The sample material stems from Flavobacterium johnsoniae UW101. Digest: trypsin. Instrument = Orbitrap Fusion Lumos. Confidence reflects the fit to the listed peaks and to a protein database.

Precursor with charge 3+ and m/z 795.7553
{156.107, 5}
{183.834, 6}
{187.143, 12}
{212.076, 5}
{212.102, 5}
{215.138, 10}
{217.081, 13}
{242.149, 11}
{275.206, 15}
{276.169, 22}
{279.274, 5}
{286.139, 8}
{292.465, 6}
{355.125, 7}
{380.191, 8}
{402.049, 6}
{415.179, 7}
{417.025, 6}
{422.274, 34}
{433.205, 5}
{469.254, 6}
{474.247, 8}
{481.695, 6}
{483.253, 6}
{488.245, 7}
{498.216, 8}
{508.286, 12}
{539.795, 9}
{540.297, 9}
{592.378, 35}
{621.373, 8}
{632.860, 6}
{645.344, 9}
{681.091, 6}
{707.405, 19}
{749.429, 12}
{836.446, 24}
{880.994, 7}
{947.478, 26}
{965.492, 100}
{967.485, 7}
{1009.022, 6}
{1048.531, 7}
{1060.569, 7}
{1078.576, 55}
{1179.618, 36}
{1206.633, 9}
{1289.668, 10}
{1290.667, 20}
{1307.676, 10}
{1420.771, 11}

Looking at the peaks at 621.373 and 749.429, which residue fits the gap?
Gap: 128.056 | Match: glutamine (Q) | Residue mass: 128.059

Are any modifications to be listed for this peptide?
Yes. What should be reported: deamidation on N15.

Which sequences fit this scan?
IKEHLQSELQTIEEN(deam)GIFKK (99%)

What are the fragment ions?
187.143 is TI-CO internal; 215.138 is TI internal; 217.081 is SE internal; 242.149 is LQ internal; 275.206 is y2; 276.169 is FK internal; 286.139 is N(deam)GI internal; 380.191 is EHL internal; 415.179 is EN(deam)GI internal; 422.274 is y3; 433.205 is N(deam)GIF internal; 474.247 is b8-H2O++; 483.253 is b8++; 508.286 is b4; 539.795 is b9++; 540.297 is b9++ isotope; 592.378 is y5; 621.373 is b5; 645.344 is b11-H2O++; 707.405 is y6; 749.429 is b6; 836.446 is y7; 965.492 is b8; 1060.569 is b9-H2O; 1078.576 is b9; 1179.618 is y10; 1206.633 is b10; 1289.668 is b11-H2O; 1290.667 is b11-NH3; 1420.771 is b12

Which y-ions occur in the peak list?
y2, y3, y5, y6, y7 and y10.

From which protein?
2-amino-3-ketobutyrate coenzyme A ligase (kbl, A5FM40), residues 5 to 24.

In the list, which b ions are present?
b4, b5, b6, b8, b9, b10 and b12.

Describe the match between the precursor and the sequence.
With a calculated m/z of 795.7602, the error comes to -6.1 ppm.